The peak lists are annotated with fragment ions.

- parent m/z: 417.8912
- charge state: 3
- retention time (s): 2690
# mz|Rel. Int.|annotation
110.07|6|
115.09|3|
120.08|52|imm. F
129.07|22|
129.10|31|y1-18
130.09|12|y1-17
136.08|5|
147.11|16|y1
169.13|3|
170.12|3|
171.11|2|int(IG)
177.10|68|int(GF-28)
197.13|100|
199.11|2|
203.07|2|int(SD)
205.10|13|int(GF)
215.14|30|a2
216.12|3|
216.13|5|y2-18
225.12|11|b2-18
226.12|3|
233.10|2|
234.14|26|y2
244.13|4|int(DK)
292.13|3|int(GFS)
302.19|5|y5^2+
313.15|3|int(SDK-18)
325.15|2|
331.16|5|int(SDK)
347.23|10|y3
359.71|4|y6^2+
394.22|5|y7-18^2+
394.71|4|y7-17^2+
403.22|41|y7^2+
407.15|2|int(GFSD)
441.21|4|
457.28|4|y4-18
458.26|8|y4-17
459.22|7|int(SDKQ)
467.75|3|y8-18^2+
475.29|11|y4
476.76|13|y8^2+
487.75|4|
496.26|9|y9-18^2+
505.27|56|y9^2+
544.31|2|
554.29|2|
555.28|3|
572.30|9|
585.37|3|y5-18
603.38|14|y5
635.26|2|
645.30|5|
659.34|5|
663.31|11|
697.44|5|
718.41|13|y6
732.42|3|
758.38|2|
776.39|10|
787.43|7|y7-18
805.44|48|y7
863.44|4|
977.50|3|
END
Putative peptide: EIGFSDKQISK 99%
Precursor error: +0.9 ppm
Bonds covered: 9 of 10
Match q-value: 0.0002
Protein's organism: Homo sapiens
Observed mass: 1250.652 Da

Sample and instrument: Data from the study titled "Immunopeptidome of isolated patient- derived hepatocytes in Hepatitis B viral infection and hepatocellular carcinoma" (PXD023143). The biological source of the sample is Homo sapiens. Sample details: extract: HLA-I bound peptides (immunoprecipitation). Protease digestion: not performed. The instrument in this experiment was Orbitrap Fusion Lumos; ions were fragmented by HCD.